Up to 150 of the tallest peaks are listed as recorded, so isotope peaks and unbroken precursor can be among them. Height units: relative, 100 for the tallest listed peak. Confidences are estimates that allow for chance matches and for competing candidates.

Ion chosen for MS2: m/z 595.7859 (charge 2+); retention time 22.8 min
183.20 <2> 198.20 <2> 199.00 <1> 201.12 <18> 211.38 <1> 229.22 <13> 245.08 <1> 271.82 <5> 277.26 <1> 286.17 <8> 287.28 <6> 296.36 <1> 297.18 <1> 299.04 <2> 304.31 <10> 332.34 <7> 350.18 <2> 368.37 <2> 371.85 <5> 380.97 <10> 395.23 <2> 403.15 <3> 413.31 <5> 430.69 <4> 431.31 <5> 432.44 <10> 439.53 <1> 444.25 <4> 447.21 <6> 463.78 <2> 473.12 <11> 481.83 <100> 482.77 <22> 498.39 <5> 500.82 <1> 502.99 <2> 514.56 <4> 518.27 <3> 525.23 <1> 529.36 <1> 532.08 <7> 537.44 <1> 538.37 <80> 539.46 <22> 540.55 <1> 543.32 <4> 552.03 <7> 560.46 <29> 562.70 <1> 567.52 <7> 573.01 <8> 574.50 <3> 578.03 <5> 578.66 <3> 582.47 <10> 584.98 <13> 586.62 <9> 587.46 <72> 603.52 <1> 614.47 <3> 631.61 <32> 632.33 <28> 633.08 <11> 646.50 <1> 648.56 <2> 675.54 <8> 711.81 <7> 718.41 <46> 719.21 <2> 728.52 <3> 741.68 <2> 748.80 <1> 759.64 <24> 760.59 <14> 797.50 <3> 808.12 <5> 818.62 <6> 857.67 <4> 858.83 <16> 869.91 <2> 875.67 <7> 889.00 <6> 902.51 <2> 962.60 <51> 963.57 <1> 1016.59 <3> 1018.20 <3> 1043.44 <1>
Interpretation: DISDEAQKER
P(correct): 99%
Could also be: none
Elemental formula: C47H79N15O21; Precursor error: -0.2 ppm; Neutral mass: 1189.557 Da
Marked peaks:
y8++: 481.83
y9++: 538.37
y8: 962.60
y5: 631.61
y4: 560.46
y6: 760.59
b2: 229.22
y8-H2O++: 473.12
y6++: 380.97
y3: 432.44
y2: 304.31
y7: 875.67
b4-H2O: 413.31
b4: 431.31
y7-H2O: 857.67
b9: 1016.59
y5-NH3: 614.47
y8 isotope: 963.57

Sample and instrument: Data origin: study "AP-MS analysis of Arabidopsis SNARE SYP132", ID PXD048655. This one is from Arabidopsis thaliana. The study identifies proteins that associate with the Arabidopsis plasma membrane SNARE SYP132. GFP-SYP132 and the control GPI-GFP were immunoprecipitated with GFP-trap from purified plasma membrane fractions, and the co-purified proteins were identified by LC-MS/MS. Conditions of this sample: material: plasma membrane fraction, GFP-trap co-immunoprecipitate. The protease used was trypsin. The mass spectrometer used was LTQ Orbitrap Elite, with CID as the fragmentation method. Fragments were measured at unit resolution, so match them within 0.5 m/z.